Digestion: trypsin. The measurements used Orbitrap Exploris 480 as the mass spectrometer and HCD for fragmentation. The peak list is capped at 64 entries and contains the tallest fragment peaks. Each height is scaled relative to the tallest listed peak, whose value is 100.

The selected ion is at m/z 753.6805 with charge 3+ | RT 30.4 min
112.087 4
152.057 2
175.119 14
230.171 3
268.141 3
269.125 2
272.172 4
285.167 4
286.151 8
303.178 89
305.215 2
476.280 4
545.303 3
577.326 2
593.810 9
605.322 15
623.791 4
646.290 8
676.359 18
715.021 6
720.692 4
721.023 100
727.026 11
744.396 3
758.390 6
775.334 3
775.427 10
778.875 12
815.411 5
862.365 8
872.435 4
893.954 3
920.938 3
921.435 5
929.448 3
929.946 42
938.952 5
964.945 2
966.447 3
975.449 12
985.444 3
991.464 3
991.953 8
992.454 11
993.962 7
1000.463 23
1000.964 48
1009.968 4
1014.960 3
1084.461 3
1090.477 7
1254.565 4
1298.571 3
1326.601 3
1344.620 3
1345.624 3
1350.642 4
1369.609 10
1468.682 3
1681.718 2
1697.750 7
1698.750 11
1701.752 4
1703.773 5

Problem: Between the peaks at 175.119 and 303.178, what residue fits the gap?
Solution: Observed difference: 128.059. Matching residue: glutamine (Q). Residue mass: 128.059.

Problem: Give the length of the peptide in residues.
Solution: A total of 17 residues.

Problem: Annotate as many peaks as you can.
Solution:
- precursor-H3PO4 3+, 721.023
- y2, 303.178
- b15-H3PO4 2+, 929.946
- b4, 676.359
- b3, 605.322
- y1, 175.119
- y8, 975.449
- y14-H3PO4 2+, 778.875
- b5, 775.427
- b9-H3PO4 2+, 593.810
- y7, 862.365
- y5, 646.290
- y2-NH3, 286.151
- y9, 1090.477
- b13-H3PO4 2+, 815.411
- b2, 476.280
- imm R-NH3, 112.087
- y10 2+, 623.791
- b14-H3PO4 2+, 872.435
- y2-H2O, 285.167
- y6, 775.334
- a3, 577.326
- cleaved tag, 305.215

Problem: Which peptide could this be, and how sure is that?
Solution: [TMTpro]-GNEAVAS[Phospho]RDLSENNDQR
Posterior probability: 99%

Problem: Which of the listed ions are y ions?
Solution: y1, y2, y5, y6, y7, y8, y9 and y10.